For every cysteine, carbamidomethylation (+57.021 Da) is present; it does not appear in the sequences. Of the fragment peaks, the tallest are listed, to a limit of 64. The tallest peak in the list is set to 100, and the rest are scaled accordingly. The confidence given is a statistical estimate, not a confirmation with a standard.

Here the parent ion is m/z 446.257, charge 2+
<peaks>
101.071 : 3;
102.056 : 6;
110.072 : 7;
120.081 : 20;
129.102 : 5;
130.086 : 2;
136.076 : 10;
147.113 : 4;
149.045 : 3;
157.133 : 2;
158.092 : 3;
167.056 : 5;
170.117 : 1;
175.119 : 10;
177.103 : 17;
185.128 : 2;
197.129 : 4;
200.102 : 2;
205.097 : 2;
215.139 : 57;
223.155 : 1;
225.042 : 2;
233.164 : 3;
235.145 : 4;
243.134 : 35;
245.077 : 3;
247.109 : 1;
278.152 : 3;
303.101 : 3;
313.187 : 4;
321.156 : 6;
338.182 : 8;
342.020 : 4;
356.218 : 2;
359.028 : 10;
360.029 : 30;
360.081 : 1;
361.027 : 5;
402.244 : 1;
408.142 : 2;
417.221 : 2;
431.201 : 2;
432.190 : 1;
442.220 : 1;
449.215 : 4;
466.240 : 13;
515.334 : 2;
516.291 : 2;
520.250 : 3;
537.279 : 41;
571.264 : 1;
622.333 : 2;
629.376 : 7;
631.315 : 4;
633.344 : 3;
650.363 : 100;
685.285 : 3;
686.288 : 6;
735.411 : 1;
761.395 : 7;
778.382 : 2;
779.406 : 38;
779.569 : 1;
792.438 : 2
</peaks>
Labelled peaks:
175.119  y1+
402.244  y3+
515.334  y4+
629.376  y5+
792.438  y6+
158.092  y1-NH3+
235.145  a2+
136.076  Y immonium
Match: VYNLINR (prob. 90%)
Modified residues: none | Monoisotopic mass: 890.4974 Da | Explained intensity: 7% | Bonds covered: 5 of 6 | Protein's organism: Homo sapiens | Residues whose order the peaks leave open: I5-N6

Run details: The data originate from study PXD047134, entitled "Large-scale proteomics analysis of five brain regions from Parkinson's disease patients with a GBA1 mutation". This sample is of Homo sapiens origin. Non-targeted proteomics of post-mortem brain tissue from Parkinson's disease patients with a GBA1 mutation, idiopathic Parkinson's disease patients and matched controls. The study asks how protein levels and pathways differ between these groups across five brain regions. The sample: material: brain tissue; clinical group: idiopathic Parkinson's disease. Proteolytic enzyme: trypsin. The fragmentation method was HCD, and the measurements were made on Q Exactive HF.